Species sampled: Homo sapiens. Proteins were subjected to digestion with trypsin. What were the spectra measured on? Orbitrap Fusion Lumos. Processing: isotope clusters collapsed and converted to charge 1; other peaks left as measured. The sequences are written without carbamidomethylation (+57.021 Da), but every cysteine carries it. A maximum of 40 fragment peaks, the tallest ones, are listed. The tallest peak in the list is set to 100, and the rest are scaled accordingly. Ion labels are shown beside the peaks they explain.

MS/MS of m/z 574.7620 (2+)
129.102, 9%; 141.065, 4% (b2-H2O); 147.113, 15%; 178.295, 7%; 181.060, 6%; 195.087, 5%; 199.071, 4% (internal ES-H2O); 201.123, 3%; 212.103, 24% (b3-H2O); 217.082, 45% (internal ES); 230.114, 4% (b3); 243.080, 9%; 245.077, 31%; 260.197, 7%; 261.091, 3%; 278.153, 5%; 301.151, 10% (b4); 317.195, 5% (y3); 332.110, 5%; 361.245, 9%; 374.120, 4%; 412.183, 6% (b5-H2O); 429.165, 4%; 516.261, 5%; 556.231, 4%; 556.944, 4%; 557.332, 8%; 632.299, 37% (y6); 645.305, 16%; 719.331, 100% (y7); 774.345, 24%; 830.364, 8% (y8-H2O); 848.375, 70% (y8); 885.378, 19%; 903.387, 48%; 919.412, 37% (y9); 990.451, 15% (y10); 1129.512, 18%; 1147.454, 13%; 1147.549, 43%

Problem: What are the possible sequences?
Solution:
* GTAAESGEEAAR (secure)